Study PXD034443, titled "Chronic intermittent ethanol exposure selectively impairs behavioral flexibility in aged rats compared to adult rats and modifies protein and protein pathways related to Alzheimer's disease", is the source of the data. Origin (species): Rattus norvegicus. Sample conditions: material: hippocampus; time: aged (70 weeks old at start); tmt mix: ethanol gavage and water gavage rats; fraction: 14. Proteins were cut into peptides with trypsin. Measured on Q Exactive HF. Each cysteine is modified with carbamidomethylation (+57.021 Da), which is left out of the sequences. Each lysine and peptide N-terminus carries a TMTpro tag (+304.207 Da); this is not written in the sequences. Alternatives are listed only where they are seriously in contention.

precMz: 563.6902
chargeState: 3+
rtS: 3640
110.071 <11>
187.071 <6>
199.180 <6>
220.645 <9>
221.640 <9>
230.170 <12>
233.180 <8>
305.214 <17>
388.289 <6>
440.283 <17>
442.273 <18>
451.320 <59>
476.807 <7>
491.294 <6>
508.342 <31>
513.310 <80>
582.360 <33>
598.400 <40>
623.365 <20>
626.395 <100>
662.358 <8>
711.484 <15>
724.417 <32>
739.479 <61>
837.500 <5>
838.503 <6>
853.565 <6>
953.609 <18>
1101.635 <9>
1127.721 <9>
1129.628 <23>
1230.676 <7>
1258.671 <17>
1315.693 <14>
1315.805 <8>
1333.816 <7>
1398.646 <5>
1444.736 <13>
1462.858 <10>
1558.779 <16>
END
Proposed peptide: HAIILLTDGK
ID confidence: 99%
Modifications: only the fixed ones; Molecular formula: C65[13C]14H135N15[15N]4O20; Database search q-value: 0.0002; Precursor neutral mass: 1688.049 Da; Stretches of unproven order: none
Fragment annotation:
  110.071 imm(H)
  221.640 b1++
  305.214 intact tag
  442.273 b1+
  451.320 y1+
  508.342 y2+
  513.310 b2+
  582.360 b8-H2O++
  598.400 a3+
  623.365 y3+
  626.395 b3+
  711.484 a4+
  724.417 y4+
  739.479 b4+
  837.500 y5+